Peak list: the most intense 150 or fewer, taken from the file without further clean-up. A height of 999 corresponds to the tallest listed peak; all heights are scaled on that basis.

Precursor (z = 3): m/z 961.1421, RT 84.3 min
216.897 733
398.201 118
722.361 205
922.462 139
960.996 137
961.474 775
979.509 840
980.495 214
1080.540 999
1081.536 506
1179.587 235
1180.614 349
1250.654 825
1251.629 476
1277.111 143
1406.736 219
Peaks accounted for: y6 (722.361), y8 (922.462), y9 (979.509), y10 (1080.540), y12 (1250.654), y14 (1406.736), y10 M+1 (1081.536)
Rank 1: NSKGEWFLFDHNGVAVTGTVTFNGQR (prob. 60%) or other (prob. 40%)
Measured neutral mass: 2880.404 Da

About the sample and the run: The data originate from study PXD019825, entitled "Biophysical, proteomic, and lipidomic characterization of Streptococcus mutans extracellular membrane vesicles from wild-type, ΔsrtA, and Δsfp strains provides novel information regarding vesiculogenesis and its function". This one is from Streptococcus mutans serotype C. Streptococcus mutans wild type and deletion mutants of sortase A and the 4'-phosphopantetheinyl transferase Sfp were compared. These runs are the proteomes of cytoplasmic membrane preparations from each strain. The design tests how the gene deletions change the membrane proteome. Sample details: material: cytoplasmic membrane; medium: Terleckyj defined medium; genotype: srtA deletion. Enzymatic digestion was performed using trypsin. Instrument = Q Exactive HF.